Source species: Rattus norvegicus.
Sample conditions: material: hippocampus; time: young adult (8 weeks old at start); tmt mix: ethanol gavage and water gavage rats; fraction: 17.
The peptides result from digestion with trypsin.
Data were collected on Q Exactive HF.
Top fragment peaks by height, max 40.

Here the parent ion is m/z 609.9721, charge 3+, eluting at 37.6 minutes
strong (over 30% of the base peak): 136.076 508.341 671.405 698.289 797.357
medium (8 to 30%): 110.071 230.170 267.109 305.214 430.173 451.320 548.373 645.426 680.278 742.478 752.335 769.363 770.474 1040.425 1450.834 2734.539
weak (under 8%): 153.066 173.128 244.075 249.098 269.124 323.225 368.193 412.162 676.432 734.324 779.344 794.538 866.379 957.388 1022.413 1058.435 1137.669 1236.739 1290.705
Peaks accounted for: 451.320 y1; 508.341 y2; 671.405 y3; 770.474 y4; 267.109 b2; 430.173 b3; 698.289 b6; 797.357 b7; 957.388 b8; 1058.435 b9; 249.098 b2-H2O; 412.162 b3-H2O; 680.278 b6-H2O; 779.344 b7-H2O; 1040.425 b9-H2O; 769.363 a7; 269.124 internal PNG; 368.193 internal PNGV; 110.071 imm H; 136.076 imm Y; 305.214 whole tag
Sequences that fit:
1. EHYPNGVC[Carbamidomethyl]TVYGK[TMTpro] (prob. 0.99)
PTMs: carbamidomethylation on C8 and a TMTpro tag on K13 | Calculated monoisotopic mass: 1826.8946 Da | Error: -0.1 ppm | Cleavages seen: 9 of 12 | Organism: Rattus norvegicus